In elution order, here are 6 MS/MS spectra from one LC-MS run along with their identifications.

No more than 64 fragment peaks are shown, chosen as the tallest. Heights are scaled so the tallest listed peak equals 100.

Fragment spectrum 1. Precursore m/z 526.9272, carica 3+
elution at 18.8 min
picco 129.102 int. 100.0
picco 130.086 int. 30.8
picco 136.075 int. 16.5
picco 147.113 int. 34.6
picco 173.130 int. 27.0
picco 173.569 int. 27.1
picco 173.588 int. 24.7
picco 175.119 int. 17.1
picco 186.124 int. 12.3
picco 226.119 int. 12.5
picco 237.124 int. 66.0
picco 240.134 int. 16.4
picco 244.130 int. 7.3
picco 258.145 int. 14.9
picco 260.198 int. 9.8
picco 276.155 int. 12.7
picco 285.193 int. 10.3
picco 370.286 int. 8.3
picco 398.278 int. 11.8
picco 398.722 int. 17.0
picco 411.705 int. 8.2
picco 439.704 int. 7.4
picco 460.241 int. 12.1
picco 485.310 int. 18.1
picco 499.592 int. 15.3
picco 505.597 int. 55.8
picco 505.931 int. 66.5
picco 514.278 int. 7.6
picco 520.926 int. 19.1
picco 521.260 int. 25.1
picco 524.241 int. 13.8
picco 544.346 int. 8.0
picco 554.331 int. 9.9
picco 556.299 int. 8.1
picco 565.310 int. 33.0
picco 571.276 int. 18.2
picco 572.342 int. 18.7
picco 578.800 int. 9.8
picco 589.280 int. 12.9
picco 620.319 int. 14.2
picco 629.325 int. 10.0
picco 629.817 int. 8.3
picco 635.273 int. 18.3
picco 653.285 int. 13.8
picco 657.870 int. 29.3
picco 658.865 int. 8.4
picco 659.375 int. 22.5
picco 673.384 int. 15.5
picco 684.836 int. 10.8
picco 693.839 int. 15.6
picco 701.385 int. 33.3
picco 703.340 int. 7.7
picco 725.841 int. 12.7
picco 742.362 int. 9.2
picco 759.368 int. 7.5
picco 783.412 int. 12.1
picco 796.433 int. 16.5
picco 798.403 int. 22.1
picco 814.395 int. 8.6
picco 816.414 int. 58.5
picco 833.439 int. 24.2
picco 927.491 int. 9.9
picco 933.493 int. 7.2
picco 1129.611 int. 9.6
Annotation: 129.10: y1-H2O; 130.09: y1-NH3; 147.11: y1; 258.15: y2-H2O; 276.16: y2; 439.70: y7++; 520.93: prec-H2O+++; 521.26: prec-NH3+++; 544.35: a6; 554.33: b6-H2O; 572.34: b6; 701.39: b7; 725.84: y13++; 798.40: b8-H2O; 816.41: b8
Candidate: KAASLTEDMLENEK, probable, 90%

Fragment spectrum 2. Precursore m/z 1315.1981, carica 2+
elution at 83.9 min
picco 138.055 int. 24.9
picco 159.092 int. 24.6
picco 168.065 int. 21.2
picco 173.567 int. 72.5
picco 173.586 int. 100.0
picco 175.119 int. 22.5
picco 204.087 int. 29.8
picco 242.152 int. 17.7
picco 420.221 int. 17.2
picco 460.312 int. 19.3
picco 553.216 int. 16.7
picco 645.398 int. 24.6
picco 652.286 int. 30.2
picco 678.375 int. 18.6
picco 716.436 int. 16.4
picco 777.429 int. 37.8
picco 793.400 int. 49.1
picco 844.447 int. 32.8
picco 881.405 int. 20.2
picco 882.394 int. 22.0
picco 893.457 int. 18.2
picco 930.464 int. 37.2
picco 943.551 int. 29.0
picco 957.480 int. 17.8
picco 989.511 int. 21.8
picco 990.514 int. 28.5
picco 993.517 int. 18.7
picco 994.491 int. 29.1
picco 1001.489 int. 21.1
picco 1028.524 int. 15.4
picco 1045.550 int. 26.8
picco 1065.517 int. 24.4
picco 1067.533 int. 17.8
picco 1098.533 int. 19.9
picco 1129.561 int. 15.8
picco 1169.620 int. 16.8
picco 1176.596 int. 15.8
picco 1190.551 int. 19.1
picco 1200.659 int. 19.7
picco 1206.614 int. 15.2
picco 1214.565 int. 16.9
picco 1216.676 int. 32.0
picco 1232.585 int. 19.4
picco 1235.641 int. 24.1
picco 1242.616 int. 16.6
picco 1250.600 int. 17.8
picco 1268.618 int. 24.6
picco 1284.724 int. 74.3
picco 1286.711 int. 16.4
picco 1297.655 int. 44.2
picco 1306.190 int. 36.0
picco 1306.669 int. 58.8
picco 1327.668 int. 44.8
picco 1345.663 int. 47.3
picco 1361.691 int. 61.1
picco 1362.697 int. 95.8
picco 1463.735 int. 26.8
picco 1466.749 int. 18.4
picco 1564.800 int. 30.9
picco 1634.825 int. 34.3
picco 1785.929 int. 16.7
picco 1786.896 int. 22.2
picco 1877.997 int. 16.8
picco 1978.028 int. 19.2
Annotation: 159.09: immonium W; 242.15: b3; 460.31: y4; 645.40: y6; 678.38: b6; 716.44: y7; 777.43: y15-H2O++; 793.40: b7; 893.46: b17++; 930.46: b8; 943.55: y9; 957.48: b18++; 1001.49: b9; 1028.52: b20++; 1176.60: b23-H2O++; 1214.57: b12-H2O; 1232.59: b12; 1284.72: y12; 1306.19: prec-H2O++; 1306.67: prec-NH3++; 1327.67: b13-H2O; 1345.66: b13; 1785.93: b17
Candidate: AVAWLHDHAGSSIPMLVQAANSLLK, secure, 99%

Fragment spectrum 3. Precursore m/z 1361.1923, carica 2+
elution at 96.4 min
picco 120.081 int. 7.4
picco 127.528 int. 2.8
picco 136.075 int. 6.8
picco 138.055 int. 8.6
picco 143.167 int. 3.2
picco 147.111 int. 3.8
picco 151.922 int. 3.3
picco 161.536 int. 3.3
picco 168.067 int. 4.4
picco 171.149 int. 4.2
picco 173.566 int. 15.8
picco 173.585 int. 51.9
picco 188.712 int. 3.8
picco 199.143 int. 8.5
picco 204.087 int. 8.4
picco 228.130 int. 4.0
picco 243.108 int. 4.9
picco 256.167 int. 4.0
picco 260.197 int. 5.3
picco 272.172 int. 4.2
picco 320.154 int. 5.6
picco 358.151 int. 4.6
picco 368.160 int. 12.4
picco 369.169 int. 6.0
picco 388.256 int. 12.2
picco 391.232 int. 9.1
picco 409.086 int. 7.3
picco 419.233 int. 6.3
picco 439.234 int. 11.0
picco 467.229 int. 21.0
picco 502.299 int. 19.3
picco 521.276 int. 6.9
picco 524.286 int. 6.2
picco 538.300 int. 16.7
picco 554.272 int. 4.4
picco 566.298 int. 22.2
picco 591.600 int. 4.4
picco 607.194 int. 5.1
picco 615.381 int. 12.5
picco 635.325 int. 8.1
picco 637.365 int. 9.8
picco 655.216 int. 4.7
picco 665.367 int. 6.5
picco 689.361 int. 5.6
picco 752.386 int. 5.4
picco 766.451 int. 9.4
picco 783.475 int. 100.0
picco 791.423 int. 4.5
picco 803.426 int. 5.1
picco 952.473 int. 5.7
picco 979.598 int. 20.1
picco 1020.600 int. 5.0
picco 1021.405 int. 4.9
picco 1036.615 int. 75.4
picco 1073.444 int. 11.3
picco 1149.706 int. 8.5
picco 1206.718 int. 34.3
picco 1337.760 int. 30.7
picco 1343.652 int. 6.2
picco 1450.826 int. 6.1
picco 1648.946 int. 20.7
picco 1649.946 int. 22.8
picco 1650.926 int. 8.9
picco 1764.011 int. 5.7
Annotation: 120.08: immonium F; 136.08: immonium Y; 147.11: y1; 171.15: a2; 199.14: b2; 243.11: int. NGA; 256.17: b3; 260.20: y2; 368.16: int. GYF; 388.26: y4; 391.23: a4; 409.09: int. SGC(mmts)D; 419.23: b4; 467.23: int. VGYF; 502.30: y5; 524.29: int. PAINGA; 538.30: a5; 566.30: b5; 615.38: y6; 665.37: b6; 766.45: y8-NH3; 783.48: y8; 979.60: y10; 1036.62: y11; 1073.44: b10; 1149.71: y12; 1206.72: y13; 1337.76: y14; 1450.83: y15; 1648.95: y17; 1649.95: y17 isotope
Candidate: VVGYFVSGC(mmts)DPTIMGIGPVPAINGALK, secure, 99%

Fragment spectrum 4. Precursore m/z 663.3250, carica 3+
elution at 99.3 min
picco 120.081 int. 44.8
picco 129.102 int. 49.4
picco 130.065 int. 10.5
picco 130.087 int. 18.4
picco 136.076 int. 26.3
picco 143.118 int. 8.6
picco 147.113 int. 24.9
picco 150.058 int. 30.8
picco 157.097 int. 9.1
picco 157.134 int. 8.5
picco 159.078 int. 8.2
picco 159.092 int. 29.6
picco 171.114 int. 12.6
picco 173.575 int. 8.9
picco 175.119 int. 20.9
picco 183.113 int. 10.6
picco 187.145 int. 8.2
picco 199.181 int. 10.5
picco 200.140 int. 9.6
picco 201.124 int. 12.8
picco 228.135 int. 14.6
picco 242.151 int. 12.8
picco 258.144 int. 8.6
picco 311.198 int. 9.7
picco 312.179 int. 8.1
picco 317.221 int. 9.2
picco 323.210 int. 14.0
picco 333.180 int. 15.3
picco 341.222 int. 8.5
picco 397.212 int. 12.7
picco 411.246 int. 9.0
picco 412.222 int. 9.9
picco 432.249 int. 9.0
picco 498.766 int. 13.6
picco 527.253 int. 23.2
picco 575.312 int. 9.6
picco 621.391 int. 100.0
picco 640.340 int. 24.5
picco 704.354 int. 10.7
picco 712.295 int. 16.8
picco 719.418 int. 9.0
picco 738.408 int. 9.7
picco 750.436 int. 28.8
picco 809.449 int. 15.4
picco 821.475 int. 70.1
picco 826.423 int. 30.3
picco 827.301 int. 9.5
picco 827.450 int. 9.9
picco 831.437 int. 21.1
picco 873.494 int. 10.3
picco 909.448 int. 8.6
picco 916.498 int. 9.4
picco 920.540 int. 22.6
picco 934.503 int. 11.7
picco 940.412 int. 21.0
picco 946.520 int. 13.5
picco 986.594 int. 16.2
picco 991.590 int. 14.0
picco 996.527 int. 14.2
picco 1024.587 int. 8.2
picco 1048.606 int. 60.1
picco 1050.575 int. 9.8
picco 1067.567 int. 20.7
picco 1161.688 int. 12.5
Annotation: 129.10: y1-H2O; 130.09: y1-NH3; 147.11: y1; 183.11: a2; 258.14: y2-H2O; 333.18: y3; 432.25: y4; 527.25: y9++; 712.30: y6; 827.30: y7; 831.44: b8-NH3; 940.41: y8
Candidate: (pyro)-QVIPGLEQSLLDMC(mmts)VGEK, probable, 90%

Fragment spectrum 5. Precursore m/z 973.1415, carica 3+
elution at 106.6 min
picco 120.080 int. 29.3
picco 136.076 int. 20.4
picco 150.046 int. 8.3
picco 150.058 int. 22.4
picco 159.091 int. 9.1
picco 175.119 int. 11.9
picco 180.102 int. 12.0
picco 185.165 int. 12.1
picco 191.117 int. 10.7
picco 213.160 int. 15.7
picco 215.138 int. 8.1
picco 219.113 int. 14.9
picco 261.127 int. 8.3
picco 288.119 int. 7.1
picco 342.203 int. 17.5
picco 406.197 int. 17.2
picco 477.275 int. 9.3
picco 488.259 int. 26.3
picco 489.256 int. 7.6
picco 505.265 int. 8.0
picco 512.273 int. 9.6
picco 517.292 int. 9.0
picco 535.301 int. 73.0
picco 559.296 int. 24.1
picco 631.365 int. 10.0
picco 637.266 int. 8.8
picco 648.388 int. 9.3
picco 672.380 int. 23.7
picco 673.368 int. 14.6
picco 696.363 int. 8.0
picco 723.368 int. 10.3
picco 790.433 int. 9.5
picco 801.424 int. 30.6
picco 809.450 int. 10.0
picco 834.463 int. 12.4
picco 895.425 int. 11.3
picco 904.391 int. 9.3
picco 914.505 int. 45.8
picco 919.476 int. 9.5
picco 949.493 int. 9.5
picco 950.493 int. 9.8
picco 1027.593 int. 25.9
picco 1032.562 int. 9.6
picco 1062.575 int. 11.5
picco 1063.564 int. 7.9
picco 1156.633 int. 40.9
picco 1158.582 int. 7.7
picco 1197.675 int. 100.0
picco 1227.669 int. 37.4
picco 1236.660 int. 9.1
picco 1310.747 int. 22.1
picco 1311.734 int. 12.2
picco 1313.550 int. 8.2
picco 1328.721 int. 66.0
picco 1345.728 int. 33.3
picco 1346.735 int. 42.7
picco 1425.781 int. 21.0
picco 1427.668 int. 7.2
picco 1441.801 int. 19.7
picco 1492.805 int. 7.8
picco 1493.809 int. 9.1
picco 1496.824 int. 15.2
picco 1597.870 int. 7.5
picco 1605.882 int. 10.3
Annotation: 120.08: immonium F; 136.08: immonium Y; 159.09: immonium W; 191.12: y3++; 261.13: b2; 512.27: int. PSVLD; 535.30: y5; 631.37: y6-NH3; 648.39: y6; 673.37: y12++; 834.46: y7; 904.39: b8; 949.49: y8; 950.49: y8 isotope; 1062.58: y9; 1345.73: y12; 1346.74: y12 isotope; 1492.81: y13; 1493.81: y13 isotope; 1605.88: y14
Candidate: IM(ox)SSPWGEMYNIFPSVLDWIPGPHK, probable, 90%
Probably co-isolated: AFMTADLPNELIELLEK, charge 2, m/z 974.01; its peaks: 219.11: b2; 637.27: b6; 1197.68: y10; 1425.78: y12; 1496.82: y13; 1597.87: y14

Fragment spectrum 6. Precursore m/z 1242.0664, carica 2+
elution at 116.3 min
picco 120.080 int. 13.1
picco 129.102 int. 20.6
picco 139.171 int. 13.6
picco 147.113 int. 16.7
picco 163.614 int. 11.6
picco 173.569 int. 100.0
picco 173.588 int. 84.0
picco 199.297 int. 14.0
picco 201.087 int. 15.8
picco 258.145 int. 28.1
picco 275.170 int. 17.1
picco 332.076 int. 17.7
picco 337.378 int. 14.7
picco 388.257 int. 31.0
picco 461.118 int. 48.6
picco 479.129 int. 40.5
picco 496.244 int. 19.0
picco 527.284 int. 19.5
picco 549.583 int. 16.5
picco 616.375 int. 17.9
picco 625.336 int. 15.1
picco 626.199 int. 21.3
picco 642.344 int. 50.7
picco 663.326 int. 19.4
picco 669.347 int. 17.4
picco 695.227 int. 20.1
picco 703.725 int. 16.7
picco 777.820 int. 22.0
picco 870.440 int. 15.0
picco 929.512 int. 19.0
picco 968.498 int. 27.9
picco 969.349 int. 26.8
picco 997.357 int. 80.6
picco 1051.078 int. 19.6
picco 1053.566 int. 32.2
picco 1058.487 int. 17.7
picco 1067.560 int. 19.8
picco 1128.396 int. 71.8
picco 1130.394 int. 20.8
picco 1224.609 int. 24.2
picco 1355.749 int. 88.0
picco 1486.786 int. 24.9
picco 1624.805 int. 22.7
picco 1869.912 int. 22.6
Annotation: 120.08: immonium F; 129.10: y1-H2O; 147.11: y1; 201.09: int. AE; 258.15: y2-NH3; 275.17: y2; 332.08: b3-H2O; 388.26: y3; 461.12: b4-H2O; 479.13: b4; 616.38: y5; 626.20: b5; 669.35: int. PSLEEL; 695.23: b6-H2O; 777.82: b13++; 997.36: b8; 1128.40: b9; 1355.75: y12; 1486.79: y13
Candidate: (ac)-AC(mmts)SEFSFHMPSLEELAEVLQK, probable, 90%

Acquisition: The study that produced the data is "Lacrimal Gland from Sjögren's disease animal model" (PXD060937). The sample derives from Mus musculus. The study compares the lacrimal gland proteome of a mouse model of Sjögren's disease and aqueous-deficient dry eye with wild-type control mice. Lacrimal glands from 38-week-old male NOD-derived NOR/LtJ mice and age- and sex-matched BALB/c controls were analysed by label-free quantitative proteomics. Lacrimal glands lysed in 8 M urea buffer, sonicated; 200 µg protein digested with trypsin/Lys-C on S-Trap; nanoLC (C18, 120 min gradient) on Orbitrap Fusion, DDA top-20 HCD, label-free quantitation. For digestion, trypsin was used. MS/MS on Orbitrap Fusion ETD, fragmentation by HCD.